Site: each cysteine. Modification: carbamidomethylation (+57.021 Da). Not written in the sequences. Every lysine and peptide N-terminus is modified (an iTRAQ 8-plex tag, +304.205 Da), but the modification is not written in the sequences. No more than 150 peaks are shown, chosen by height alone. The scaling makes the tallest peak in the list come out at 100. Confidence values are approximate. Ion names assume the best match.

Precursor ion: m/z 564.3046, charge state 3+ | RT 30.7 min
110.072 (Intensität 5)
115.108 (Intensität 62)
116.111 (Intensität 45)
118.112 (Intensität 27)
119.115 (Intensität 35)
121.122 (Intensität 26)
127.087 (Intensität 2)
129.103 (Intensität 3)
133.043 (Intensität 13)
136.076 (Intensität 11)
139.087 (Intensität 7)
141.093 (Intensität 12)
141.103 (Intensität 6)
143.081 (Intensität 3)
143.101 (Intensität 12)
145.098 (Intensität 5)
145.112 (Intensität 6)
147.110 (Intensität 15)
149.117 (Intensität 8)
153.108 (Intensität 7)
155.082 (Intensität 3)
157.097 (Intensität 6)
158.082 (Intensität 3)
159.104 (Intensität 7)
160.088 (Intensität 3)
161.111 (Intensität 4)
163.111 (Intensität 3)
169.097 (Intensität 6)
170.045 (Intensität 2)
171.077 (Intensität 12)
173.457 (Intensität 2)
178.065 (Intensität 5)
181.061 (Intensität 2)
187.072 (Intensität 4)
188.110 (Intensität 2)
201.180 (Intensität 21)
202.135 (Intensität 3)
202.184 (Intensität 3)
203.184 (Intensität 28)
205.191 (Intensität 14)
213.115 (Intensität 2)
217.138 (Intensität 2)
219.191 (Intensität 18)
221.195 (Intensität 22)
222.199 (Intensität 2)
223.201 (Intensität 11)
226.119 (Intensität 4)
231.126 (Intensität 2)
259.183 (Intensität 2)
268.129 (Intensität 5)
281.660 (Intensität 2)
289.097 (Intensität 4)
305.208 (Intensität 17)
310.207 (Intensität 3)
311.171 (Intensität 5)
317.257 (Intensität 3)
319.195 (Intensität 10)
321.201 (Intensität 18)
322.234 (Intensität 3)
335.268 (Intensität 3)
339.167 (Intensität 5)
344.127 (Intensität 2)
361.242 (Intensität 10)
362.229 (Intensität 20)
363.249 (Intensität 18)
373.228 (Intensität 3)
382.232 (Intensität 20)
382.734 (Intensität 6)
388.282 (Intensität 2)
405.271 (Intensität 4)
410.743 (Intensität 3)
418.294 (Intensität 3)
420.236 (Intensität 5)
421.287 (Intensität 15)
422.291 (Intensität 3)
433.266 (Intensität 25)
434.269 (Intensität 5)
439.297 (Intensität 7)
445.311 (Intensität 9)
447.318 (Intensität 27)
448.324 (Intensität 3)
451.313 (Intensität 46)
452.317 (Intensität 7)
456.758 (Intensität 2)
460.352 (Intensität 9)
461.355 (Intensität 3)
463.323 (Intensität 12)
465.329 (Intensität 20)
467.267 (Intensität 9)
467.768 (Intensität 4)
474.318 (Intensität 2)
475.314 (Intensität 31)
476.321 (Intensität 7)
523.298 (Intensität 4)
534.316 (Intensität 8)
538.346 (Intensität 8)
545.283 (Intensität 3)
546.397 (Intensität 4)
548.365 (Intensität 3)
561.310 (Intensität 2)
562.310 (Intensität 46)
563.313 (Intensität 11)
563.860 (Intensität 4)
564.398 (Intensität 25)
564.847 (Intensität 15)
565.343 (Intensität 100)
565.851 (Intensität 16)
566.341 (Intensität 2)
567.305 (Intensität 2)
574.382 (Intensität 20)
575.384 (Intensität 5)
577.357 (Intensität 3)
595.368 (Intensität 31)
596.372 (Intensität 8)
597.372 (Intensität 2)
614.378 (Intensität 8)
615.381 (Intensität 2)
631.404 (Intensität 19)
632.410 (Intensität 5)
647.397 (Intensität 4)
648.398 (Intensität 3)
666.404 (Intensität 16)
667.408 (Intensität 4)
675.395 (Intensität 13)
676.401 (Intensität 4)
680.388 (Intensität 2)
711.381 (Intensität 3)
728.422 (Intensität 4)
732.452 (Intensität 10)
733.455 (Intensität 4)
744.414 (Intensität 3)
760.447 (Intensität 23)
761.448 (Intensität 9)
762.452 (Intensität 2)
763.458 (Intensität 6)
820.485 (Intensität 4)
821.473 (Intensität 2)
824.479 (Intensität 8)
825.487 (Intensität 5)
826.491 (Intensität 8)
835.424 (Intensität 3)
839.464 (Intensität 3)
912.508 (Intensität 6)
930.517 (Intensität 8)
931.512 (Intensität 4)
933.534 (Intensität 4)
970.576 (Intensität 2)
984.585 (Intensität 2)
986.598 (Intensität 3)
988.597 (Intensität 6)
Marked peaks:
  451.313 y1 +K
  614.378 y2 +Y
  728.422 y3 +N
  433.266 b1 +Q
  562.310 b2 +E
  675.395 b3 +I
  835.424 b4 +C
  596.372 y2-H2O
  545.283 b2-NH3
  405.271 a1
  534.316 a2
  647.397 a3
  133.043 Imm-C(cam)
  136.076 Imm-Y
  115.108 reporter ion
  116.111 reporter ion
  118.112 reporter ion
  119.115 reporter ion
  121.122 reporter ion
  434.269 b1 isotope
  452.317 y1 isotope
  563.313 b2 isotope
  597.372 y2-H2O isotope
  615.381 y2 isotope
  648.398 a3 isotope
  676.401 b3 isotope
Putative IDs:
1. QEICQNYK: 0.99
Mods: only the fixed ones
Elemental formula: C59[13C]14H119N19[15N]2O22S
Error: -2.9 ppm

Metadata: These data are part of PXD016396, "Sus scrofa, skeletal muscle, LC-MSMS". The sample material stems from Sus scrofa domesticus. Sample details: run type: fraction series; strain: Duroc x Landrace x Large White crossbred; material: longissimus dorsi skeletal muscle; multiplexed diets: control (1.31% lysine), lysine deficiency (0.83% lysine), lysine rescue, pooled reference; fraction: 10. The proteins were cleaved with trypsin. The spectra come from Orbitrap Fusion, and fragmentation was by HCD.